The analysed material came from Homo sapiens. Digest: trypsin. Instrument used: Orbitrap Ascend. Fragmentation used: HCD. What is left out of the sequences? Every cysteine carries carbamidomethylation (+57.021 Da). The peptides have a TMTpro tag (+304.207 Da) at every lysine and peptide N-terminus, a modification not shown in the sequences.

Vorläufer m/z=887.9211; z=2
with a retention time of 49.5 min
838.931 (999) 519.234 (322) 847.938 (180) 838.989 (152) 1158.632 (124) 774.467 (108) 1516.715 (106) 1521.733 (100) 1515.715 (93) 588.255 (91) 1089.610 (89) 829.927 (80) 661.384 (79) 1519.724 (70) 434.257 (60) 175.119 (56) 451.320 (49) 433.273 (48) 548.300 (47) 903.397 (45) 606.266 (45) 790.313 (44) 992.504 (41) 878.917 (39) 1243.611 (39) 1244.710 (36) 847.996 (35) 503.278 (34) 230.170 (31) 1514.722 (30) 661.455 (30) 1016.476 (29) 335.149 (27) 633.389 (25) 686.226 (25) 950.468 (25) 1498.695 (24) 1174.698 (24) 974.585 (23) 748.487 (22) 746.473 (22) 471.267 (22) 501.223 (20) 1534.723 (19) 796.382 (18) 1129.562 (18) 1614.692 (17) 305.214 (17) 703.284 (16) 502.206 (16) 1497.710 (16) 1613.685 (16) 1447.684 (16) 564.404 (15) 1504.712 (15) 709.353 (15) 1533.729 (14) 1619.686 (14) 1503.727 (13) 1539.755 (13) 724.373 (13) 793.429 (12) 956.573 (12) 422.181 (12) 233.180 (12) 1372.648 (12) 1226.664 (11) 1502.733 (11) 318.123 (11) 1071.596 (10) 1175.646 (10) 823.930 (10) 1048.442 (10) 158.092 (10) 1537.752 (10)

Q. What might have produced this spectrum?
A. {"ENLLLSDS(+79.97)PSCR": 0.99}

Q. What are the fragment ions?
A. y1 175.119; y2 335.149; y3 422.181; y4 519.234; y5 686.226; b1 434.257; b2 548.300; b3 661.384; b4 774.467; b6 974.585; b7 1089.610; y1-NH3 158.092; y2-NH3 318.123; y4-H2O 501.223; y4-NH3 502.206; y5-H3PO4 588.255; y6-H3PO4 703.284; y7-H3PO4 790.313; y8-H3PO4 903.397; y9-H3PO4 1016.476; y10-H3PO4 1129.562; y11-H3PO4 1243.611; b6-H2O 956.573; b7-H2O 1071.596; b8-H3PO4 1158.632; b11-H3PO4 1502.733; a3 633.389; a4 746.473; p-H3PO4++ 838.931; p-H2O++ 878.917; cleaved tag 305.214; b11-H3PO4 isotope 1503.727

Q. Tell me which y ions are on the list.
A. y1, y2, y3, y4 and y5.

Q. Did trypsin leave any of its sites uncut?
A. No.